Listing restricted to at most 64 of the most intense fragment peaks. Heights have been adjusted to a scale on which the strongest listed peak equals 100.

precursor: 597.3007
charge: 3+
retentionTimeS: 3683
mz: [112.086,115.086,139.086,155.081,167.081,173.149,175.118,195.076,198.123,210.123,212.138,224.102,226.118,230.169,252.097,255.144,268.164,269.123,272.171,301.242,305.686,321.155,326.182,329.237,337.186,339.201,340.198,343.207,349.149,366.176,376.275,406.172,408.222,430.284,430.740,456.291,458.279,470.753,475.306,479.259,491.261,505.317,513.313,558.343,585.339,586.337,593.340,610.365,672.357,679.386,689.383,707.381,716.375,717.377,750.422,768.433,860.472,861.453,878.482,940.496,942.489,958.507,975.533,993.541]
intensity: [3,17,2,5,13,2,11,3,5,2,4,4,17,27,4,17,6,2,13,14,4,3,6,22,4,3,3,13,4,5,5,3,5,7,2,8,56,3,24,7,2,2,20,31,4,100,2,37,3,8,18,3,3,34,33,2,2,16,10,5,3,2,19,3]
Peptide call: [TMT6plex]-VEQMPQAS[Phospho]PGLAPR
ID confidence: 99%
Also possible: n/a
PTMs: a TMT 6/10/11-plex tag on the N-terminus and phosphorylation on S8 | Chemical formula: C71[13C]4H126N20[15N]O25PS | Calculated monoisotopic mass: 1788.8797 Da | Cleavages seen: 11 of 13 | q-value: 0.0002 | From protein: MICAL-like protein 1 (MICALL1, Q8N3F8) | Organism: Homo sapiens | Residues whose order the peaks leave open: P5-Q6, A7-S8
Identified fragments:
* 112.086 = immonium R-NH3
* 155.081 = int. PG
* 175.118 = y1
* 198.123 = int. PQ-CO
* 226.118 = int. PQ
* 230.169 = tag ion
* 255.144 = y2-NH3
* 268.164 = int. PGL
* 272.171 = y2
* 301.242 = a1
* 305.686 = y6++
* 326.182 = y3-NH3
* 329.237 = b1
* 339.201 = int. PGLA
* 340.198 = y7-H3PO4++
* 343.207 = y3
* 430.284 = a2
* 456.291 = y4
* 458.279 = b2
* 513.313 = y5
* 558.343 = a3
* 586.337 = b3
* 593.340 = y6-NH3
* 610.365 = y6
* 679.386 = y7-H3PO4
* 689.383 = a4
* 717.377 = b4
* 750.422 = y8-H3PO4
* 878.482 = y9-H3PO4
* 942.489 = b6
* 975.533 = y10-H3PO4

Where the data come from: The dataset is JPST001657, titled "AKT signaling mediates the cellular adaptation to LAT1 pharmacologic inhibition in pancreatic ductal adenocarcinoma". The sample analysed here came from Homo sapiens. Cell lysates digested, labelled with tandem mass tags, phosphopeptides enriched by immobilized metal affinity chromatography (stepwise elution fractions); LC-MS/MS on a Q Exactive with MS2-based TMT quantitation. Peptides were produced with trypsin as the protease. MS instrument: Q Exactive.